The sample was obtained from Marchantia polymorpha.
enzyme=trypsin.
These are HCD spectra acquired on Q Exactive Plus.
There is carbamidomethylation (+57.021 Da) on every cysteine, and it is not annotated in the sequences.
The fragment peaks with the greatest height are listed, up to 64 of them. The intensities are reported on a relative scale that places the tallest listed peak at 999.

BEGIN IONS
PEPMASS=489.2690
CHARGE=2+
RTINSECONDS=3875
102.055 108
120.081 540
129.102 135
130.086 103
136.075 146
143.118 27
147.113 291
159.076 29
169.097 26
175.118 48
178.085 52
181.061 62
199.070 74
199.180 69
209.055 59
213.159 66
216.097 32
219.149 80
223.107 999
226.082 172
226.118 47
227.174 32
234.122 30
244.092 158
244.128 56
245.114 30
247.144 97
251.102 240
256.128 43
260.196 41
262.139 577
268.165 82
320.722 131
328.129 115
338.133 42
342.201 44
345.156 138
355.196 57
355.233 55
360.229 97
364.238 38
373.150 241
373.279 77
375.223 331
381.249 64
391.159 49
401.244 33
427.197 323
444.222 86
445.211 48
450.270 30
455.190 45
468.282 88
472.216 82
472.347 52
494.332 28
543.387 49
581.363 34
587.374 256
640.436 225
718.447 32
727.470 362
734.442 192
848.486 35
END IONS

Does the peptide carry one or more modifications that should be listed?
The answer is no.

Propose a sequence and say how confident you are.
ENFVLIDK [secure, 99%]

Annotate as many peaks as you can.
a(1) at 102.055 | immonium F at 120.081 | y(1)-18 at 129.102 | y(1)-17 at 130.086 | y(1) at 147.113 | internal LI-28 at 199.180 | internal VL at 213.159 | a(2) at 216.097 | internal FV-28 at 219.149 | b(2)-18 at 226.082 | internal LI at 227.174 | b(2) at 244.092 | y(2)-18 at 244.128 | y(2)-17 at 245.114 | internal FV at 247.144 | y(2) at 262.139 | internal LID at 342.201 | internal FVL at 360.229 | b(3)-18 at 373.150 | y(3) at 375.223 | b(3) at 391.159 | b(4)-18 at 472.216 | y(5) at 587.374 | y(6) at 734.442 | y(7) at 848.486

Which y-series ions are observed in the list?
y1, y2, y3, y5, y6 and y7.

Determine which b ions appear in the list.
b2 and b3.

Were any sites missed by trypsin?
No missed cleavages.